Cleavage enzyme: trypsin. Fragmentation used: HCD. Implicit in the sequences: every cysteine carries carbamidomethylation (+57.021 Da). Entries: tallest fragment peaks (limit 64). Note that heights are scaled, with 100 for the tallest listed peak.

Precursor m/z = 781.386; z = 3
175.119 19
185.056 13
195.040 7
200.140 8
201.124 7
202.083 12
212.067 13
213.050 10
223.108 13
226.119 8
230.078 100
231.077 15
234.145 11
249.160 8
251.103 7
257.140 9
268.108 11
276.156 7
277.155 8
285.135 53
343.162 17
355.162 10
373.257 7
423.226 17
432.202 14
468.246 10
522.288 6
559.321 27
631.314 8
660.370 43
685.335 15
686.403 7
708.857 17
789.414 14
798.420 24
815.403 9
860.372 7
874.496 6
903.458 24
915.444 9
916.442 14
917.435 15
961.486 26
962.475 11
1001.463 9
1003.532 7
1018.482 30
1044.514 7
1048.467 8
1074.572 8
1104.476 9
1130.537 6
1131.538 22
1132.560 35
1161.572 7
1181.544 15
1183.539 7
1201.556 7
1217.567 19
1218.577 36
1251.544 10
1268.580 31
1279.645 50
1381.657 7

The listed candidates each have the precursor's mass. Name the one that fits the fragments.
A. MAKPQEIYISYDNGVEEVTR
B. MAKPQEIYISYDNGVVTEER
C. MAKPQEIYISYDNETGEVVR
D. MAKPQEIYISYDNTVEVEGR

C, sequence MAKPQEIYISYDNETGEVVR. Number of matched b and y ions: 11 for A, 11 for B, 14 for C and 11 for D.

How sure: confident
Peak annotations:
175.119  y1
355.162  internal PQE
373.257  y3
468.246  internal PQEI
559.321  y5
631.314  internal PQEIY
660.370  y6
685.335  b6
789.414  y7
798.420  b7
903.458  y8
961.486  b8
1001.463  y9-NH3
1018.482  y9
1074.572  b9
1181.544  y10
1251.544  y11-NH3
1268.580  y11
1381.657  y12
Likely co-fragmented peptide: DNLSSQTYEVFEK, charge 2, m/z 780.37; its peaks: b2 230.078, y2 276.156, b3 343.162, y3 423.226, y7 915.444, y9 1130.537, y10 1217.567